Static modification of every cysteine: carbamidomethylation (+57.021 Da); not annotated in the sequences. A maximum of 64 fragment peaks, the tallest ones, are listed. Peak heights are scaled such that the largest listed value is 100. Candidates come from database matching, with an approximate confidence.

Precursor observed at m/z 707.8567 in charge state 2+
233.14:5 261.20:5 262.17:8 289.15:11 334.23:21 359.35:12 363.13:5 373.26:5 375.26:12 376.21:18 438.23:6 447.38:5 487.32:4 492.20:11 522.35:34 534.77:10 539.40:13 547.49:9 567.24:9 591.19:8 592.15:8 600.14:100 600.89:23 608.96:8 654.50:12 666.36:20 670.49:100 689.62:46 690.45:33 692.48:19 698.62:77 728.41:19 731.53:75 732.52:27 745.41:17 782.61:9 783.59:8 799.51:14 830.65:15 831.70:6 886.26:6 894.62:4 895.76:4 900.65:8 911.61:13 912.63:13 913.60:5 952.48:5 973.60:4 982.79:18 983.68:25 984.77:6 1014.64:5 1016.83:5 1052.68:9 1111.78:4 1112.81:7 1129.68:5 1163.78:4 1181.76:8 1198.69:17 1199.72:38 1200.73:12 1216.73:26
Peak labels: 363.13 = y3 +ESK, 670.49 = y6 +PPI, 799.51 = y7 +E, 900.65 = y8 +T, 1014.64 = y9 +N, 1129.68 = y10 +D, 1216.73 = y11 +S, 608.96 = y11++, 745.41 = b7, 1052.68 = b10 +PPI, 1181.76 = b11 +E, 1111.78 = y10-H2O, 1198.69 = y11-H2O, 600.14 = y11-H2O++, 728.41 = b7-NH3, 1163.78 = b11-H2O, 373.26 = a4, 487.32 = a5, 698.62 = precursor-H2O++
Rank 1: VVSDNTEPPIESK
Conf.: secure, 99%
Formula: C60H99N15O24
Theoretical neutral mass: 1413.6987 Da
Error: +0.1 ppm
Explained intensity: 40%
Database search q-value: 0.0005
Protein match: Uncharacterized protein (NWMN_0070, A0A0H3K636)
Position in protein: 189-201
Neutral mass: 1413.699 Da
Order not fixed by the main ion series: P8-I10, S12-K13

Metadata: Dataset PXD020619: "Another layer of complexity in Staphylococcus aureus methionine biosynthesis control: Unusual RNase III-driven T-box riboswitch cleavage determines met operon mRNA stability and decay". The sample was taken from Staphylococcus aureus subsp. aureus str. Newman. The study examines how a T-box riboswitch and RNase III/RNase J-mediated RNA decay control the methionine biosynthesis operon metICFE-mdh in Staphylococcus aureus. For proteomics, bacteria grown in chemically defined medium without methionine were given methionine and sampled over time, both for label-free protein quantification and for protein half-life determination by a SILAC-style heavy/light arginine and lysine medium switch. Experimental condition: strain: Newman; material: cells; medium: chemically defined medium without methionine; treatment: methionine addition after methionine deprivation; dose: 10 mM methionine. The protease used was trypsin. Fragments were measured at unit resolution, so match them within 0.5 m/z.